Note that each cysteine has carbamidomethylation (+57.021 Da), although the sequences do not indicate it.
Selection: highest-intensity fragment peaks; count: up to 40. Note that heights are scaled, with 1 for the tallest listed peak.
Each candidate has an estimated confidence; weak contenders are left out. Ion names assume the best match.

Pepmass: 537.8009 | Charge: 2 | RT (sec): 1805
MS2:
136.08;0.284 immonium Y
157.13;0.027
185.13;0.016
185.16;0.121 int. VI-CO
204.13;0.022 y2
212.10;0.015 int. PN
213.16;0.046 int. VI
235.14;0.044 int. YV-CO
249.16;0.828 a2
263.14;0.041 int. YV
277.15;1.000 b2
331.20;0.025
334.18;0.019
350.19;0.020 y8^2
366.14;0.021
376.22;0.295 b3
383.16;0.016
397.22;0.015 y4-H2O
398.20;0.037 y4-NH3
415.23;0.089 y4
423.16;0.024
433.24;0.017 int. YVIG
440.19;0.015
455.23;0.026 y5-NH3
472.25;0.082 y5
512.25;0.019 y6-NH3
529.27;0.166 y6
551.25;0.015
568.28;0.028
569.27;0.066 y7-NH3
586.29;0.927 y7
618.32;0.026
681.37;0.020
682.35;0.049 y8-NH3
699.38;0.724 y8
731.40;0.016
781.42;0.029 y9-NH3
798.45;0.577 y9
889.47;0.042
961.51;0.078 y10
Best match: LYVIGGGPNGK (confidence 0.99)
Precursor error: +0.3 ppm | Bonds covered: 8 of 10 | Precursor neutral mass: 1073.587 Da

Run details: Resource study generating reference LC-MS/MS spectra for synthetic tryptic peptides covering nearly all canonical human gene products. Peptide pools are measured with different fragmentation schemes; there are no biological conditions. Conditions of this sample: run type: standard. MS/MS fragmentation: HCD. Origin: chemical peptide synthesis.